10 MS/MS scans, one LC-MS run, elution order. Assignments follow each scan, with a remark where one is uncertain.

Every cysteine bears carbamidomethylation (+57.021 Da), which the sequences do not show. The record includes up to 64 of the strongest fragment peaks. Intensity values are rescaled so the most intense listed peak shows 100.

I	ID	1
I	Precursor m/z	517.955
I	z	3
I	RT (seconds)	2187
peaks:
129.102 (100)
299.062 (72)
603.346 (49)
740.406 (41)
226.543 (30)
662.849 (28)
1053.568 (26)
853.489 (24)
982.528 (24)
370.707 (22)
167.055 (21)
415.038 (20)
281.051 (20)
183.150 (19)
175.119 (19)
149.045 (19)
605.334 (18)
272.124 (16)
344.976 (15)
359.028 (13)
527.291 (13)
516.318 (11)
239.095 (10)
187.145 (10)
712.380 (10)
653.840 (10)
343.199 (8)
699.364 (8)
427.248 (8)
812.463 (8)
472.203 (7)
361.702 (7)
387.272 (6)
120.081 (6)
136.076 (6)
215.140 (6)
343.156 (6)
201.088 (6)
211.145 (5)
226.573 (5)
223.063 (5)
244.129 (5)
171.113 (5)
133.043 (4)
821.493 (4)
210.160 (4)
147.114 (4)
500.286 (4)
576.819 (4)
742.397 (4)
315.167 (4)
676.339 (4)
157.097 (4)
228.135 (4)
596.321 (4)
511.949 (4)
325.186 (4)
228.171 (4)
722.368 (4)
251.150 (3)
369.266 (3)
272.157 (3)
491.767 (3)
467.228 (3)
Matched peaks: 175.119 y1, 387.272 y3, 516.318 y4, 603.346 y5, 740.406 y6, 370.707 y6²⁺, 853.489 y7, 427.248 y7²⁺, 982.528 y8, 491.767 y8²⁺, 1053.568 y9, 527.291 y9²⁺, 576.819 y10²⁺, 605.334 y11²⁺, 662.849 y12²⁺, 712.380 y13²⁺, 228.171 b2, 343.199 b3, 699.364 b7, 361.702 y6-H2O²⁺, 596.321 y11-H2O²⁺, 653.840 y12-H2O²⁺, 210.160 b2-H2O, 211.145 b2-NH3, 325.186 b3-H2O, 511.949 precursor-H2O³⁺, 129.102 int GV-CO, 157.097 int GV, 171.113 int VA, 201.088 int AE, 228.135 int GVA, 251.150 int LH, 272.124 int VN(deam)G, 467.228 int ELHS
Proposed sequence: KVN(deam)GVAELHSELVR
Estimated probability: 99%
Backbone bonds with an ion: 12 of 13
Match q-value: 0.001
Residues the ladder does not order: L12-V13

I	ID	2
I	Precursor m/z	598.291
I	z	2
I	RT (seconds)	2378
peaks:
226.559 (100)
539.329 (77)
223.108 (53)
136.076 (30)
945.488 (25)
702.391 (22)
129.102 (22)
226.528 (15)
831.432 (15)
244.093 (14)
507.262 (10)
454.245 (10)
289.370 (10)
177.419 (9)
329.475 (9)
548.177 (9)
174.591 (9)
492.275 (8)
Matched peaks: 539.329 y5, 702.391 y6, 831.432 y7, 945.488 y8, 223.108 a2, 244.093 int NE, 136.076 Imm-Y
Proposed sequence: SYNEYPPLGR
Estimated probability: 90%
Backbone bonds with an ion: 4 of 9
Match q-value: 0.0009
Residues the ladder does not order: S1-Y2, P6-R10

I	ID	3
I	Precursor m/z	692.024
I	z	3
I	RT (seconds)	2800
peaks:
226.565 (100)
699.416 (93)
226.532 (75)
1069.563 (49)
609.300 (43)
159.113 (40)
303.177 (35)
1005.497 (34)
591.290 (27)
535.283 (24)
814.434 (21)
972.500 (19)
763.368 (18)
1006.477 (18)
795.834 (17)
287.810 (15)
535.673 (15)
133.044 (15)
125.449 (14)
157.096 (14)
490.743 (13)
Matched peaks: 699.416 y6, 814.434 y7, 972.500 y9, 1069.563 y10, 535.283 y10²⁺, 609.300 b6, 763.368 b8, 1005.497 b10, 591.290 b6-H2O, 157.096 a2
Proposed sequence: SPSHTVPGIEPSADPVLQSR
Estimated probability: 90%
Backbone bonds with an ion: 6 of 19
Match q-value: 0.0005
Residues the ladder does not order: S1-V6, P7-G8, I9-E10, S12-A13, P15-R20

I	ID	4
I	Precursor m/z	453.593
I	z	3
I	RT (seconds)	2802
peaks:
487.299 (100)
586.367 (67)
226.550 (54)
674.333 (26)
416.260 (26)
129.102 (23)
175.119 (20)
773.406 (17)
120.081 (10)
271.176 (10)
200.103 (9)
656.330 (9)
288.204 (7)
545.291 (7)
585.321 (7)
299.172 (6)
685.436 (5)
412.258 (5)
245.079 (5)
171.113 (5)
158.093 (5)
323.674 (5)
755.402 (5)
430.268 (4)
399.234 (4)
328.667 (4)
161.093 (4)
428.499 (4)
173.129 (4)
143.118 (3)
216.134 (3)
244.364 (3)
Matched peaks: none
Proposed sequence: no reliable match

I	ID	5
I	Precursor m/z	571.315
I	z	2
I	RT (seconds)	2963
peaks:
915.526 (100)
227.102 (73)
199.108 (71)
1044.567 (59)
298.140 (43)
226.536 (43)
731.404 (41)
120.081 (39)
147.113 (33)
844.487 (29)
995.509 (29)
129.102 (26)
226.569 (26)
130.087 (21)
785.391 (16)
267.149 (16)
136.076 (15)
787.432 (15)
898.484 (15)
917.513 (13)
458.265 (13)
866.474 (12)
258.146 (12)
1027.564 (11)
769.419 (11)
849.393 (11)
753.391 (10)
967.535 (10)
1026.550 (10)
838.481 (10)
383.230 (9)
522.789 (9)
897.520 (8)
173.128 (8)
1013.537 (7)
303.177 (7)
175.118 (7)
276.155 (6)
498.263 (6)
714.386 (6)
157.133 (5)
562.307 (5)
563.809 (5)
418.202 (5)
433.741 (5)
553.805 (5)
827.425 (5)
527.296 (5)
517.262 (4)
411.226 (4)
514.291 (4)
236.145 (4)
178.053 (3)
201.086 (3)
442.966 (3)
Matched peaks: 147.113 y1, 276.155 y2, 731.404 y6, 844.487 y7, 915.526 y8, 458.265 y8²⁺, 1044.567 y9, 522.789 y9²⁺, 227.102 b2, 298.140 b3, 411.226 b4, 753.391 b7, 866.474 b8, 433.741 b8²⁺, 995.509 b9, 498.263 b9²⁺, 129.102 y1-H2O, 130.087 y1-NH3, 258.146 y2-H2O, 897.520 y8-H2O, 1026.550 y9-H2O, 199.108 a2, 383.230 a4, 838.481 a8, 562.307 precursor-H2O²⁺, 201.086 int EA
Proposed sequence: PEAIGREIEK
Estimated probability: 99%
Backbone bonds with an ion: 7 of 9
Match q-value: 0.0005
Residues the ladder does not order: G5-E7

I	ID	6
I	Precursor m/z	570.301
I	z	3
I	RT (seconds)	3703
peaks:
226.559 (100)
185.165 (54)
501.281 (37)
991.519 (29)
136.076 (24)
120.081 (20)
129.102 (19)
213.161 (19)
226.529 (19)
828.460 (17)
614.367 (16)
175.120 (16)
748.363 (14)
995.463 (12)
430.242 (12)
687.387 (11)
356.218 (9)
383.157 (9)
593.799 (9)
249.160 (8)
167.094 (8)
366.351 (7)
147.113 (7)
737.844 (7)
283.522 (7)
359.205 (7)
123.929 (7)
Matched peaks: 175.120 y1, 359.205 y3, 430.242 y4, 501.281 y5, 614.367 y6, 828.460 y8, 991.519 y9, 748.363 y13²⁺, 213.161 b2, 995.463 b8, 185.165 a2, 120.081 Imm-F, 136.076 Imm-Y
Proposed sequence: VLFYGHYDVIAASPR selected as M+1
Estimated probability: 99%
Backbone bonds with an ion: 9 of 14
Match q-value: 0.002
Residues the ladder does not order: V1-L2, F3-H6, S13-P14

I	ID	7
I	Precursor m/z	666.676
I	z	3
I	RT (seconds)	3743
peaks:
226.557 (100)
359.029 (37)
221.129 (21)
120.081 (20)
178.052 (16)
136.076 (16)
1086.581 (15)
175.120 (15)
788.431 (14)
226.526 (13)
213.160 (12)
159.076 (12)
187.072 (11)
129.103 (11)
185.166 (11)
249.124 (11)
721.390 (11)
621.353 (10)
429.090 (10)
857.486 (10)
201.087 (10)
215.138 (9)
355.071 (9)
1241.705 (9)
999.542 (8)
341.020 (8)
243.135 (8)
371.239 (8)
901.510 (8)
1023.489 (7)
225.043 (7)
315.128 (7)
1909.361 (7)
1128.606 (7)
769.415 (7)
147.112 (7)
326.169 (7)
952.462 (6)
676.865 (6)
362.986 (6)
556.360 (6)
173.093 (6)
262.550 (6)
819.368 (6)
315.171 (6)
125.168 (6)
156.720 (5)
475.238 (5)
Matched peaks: 175.120 y1, 371.239 y3, 556.360 y5, 999.542 y9, 1128.606 y10, 1241.705 y11, 621.353 y11²⁺, 721.390 y13²⁺, 187.072 b2, 315.128 b3, 676.865 y12-H2O²⁺, 769.415 y14-NH3²⁺, 159.076 a2
Proposed sequence: DAQELAELETLNN(deam)GKPVR
Estimated probability: 85%
Not ruled out: DAQELAELETLN(deam)NGKPVR 10%
Backbone bonds with an ion: 9 of 17
Residues the ladder does not order: D1-A2, E4-L5, A6-E7, T10-N13, G14-K15, P16-V17

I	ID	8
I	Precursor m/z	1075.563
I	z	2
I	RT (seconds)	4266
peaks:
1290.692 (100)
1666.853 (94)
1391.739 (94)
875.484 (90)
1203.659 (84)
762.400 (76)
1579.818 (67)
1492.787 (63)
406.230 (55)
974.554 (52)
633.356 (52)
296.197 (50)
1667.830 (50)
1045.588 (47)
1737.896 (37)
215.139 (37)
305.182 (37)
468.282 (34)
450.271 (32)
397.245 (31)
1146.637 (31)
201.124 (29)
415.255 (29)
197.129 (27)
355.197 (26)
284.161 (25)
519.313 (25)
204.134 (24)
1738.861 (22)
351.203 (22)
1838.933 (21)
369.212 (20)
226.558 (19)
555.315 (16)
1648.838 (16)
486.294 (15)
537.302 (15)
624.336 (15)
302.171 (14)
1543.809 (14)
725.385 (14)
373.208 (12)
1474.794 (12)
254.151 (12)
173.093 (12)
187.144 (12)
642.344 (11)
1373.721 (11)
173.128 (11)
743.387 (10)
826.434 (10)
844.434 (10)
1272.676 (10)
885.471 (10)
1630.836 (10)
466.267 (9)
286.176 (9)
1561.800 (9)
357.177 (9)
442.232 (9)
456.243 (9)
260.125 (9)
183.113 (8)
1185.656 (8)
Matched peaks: 204.134 y2, 305.182 y3, 844.434 y8, 826.434 y8-H2O, 254.151 b3-H2O
Proposed sequence: ALSHVGQAIQTAQHPASFTGK selected as M+1
Estimated probability: 40%
Not ruled out: AVVPSSGASTGGGPTPFRAPAHK selected as M+1 10%

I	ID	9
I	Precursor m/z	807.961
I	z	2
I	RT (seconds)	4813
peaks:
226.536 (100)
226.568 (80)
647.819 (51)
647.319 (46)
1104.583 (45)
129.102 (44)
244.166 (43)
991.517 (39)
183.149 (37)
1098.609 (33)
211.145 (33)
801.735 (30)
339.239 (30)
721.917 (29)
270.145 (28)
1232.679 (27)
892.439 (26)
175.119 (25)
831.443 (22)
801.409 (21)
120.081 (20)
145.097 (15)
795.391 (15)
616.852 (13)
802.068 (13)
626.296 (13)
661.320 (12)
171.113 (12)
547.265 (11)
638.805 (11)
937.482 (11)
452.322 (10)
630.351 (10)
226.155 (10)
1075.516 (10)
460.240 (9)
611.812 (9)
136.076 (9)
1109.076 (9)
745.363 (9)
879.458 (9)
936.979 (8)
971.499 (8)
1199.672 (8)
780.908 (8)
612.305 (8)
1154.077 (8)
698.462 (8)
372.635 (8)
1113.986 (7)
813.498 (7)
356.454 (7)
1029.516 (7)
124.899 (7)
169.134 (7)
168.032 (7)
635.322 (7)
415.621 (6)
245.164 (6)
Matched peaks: 244.166 y2, 460.240 y4, 630.351 y6, 745.363 y7, 892.439 y8, 991.517 y9, 1104.583 y10, 1232.679 y11, 616.852 y11²⁺, 721.917 y13²⁺, 270.145 b3, 129.102 y1-H2O, 226.155 y2-H2O, 145.097 a2, 339.239 int PIK, 452.322 int PIKL, 698.462 int PIKLVF, 120.081 Imm-F
Proposed sequence: TAPIKLVFDAVSEPK
Estimated probability: 99%
Backbone bonds with an ion: 10 of 14
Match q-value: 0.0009
Residues the ladder does not order: T1-A2, A10-V11, S12-E13, P14-K15

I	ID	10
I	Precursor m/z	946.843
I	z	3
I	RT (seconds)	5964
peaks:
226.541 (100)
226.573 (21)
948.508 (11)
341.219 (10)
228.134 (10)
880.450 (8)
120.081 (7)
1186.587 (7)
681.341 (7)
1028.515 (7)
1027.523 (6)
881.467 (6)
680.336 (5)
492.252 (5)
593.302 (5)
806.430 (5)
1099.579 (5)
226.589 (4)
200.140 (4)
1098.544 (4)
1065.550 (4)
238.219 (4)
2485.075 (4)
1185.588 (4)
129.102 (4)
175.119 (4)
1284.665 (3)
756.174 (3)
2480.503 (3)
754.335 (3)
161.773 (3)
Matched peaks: 175.119 y1, 492.252 y4, 593.302 y5, 680.336 y6, 880.450 y8, 1027.523 y9, 1185.588 y11, 1284.665 y12, 228.134 b2, 341.219 b3, 200.140 a2, 120.081 Imm-F, 681.341 y6 isotope, 1186.587 y11 isotope
Proposed sequence: NLLPLSNAISSLDTIVSAFSLSTPYGR selected as M+2
Estimated probability: 90%
Backbone bonds with an ion: 10 of 26
Residues the ladder does not order: N1-L2, P4-I15, S17-A18, S20-L21, P24-G26

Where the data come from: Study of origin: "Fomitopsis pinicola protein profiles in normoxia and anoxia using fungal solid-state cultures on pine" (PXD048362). Sampled organism(s): Fomitopsis pinicola. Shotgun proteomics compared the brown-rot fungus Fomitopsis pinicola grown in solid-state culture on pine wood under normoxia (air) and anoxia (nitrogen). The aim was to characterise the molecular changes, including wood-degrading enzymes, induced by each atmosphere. Proteins were subjected to digestion with trypsin. Which instrument? Orbitrap Exploris 480.